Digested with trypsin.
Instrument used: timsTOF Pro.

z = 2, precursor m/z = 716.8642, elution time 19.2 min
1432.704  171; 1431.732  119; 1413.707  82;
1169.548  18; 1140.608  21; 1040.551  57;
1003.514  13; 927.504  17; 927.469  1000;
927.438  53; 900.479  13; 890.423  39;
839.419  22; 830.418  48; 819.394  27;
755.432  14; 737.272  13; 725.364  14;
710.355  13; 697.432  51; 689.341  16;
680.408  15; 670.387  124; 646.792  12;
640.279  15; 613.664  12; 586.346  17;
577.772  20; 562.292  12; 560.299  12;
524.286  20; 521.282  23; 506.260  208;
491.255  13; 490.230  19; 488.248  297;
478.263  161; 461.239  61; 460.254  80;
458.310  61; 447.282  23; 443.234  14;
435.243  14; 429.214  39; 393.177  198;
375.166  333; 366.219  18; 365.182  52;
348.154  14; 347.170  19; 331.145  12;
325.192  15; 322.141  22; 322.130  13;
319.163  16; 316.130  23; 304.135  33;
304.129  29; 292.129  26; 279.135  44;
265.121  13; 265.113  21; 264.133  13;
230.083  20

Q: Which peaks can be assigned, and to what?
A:
y4: 458.310
y6 +PD: 670.387
y7 +C[Carbamidomethyl]: 830.418
y8 +P: 927.469
y9 +I: 1040.551
b3 +AGY: 292.129
b4 +T: 393.177
b5 +I: 506.260
b4-18: 375.166
b5-18: 488.248
a3: 264.133
a4: 365.182
a5: 478.263
internal GYT-18: 304.129
internal GYT: 322.141
internal PC[Carbamidomethyl]PDGI: 640.279

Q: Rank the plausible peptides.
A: AGYTIPC[Carbamidomethyl]PDGILR (99%)

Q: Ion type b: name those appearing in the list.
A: b3, b4 and b5.